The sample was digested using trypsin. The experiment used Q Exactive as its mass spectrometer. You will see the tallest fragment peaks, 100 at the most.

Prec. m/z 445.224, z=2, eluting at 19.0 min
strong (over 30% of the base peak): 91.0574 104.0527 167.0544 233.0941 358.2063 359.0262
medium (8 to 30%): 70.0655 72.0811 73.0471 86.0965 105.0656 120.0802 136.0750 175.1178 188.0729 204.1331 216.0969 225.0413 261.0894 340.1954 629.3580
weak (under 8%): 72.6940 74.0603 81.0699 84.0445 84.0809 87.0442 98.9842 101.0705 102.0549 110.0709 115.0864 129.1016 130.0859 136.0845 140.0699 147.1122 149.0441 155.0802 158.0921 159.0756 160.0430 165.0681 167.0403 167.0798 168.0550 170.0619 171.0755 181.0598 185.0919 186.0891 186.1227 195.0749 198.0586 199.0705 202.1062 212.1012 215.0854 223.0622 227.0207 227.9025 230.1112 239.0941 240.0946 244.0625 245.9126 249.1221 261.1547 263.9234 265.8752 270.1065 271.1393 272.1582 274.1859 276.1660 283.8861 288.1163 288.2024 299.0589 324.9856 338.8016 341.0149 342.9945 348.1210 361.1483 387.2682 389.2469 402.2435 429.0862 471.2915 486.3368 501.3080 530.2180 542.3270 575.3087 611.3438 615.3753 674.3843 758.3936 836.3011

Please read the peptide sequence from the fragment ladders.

Charge 2+ and m/z 445.224 put the neutral mass of the precursor at 888.433 Da.

y ladder from the C-terminus, baseline water + proton = 19.018:
y1 147.1122: +128.0944 = K
y2 204.1331: +57.0209 = G
y3 261.1547: +57.0216 = G
y4 358.2063: +97.0516 = P
y5 471.2915: +113.0852 = L/I
y6 542.3270: +71.0355 = A
y7 629.3580: +87.0310 = S
y8 758.3936: +129.0356 = E
Remainder from the last y ion to MH+: 131.05 = M

b ladder, read from the N-terminal end, beginning with a proton (1.007):
b2 261.0894: +260.0821 = a mass that would fit E + M
b3 348.1210: +87.0316 = S

Matched to MESALPGGK, 888.438 Da calc. Caveat: nothing in these steps tells L from I.

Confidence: high, 99%
Peak labels: [(70.0655, "Imm-P"), (84.0445, "Imm-E-H2O"), (84.0809, "Imm-K-NH3"), (86.0965, "Imm-L/I"), (102.0549, "Imm-E"), (104.0527, "Imm-M"), (129.1016, "y(1)-H2O"), (130.0859, "y(1)-NH3"), (147.1122, "y(1)"), (186.1227, "y(2)-H2O"), (204.1331, "y(2)"), (212.1012, "int. PGG"), (233.0941, "a(2)"), (261.0894, "b(2)"), (261.1547, "y(3)"), (270.1065, "int. ESA-H2O"), (272.1582, "int. SAL"), (288.1163, "int. ESA"), (340.1954, "y(4)-H2O"), (348.1210, "b(3)"), (358.2063, "y(4)"), (471.2915, "y(5)"), (542.3270, "y(6)"), (611.3438, "y(7)-H2O"), (629.3580, "y(7)"), (758.3936, "y(8)")]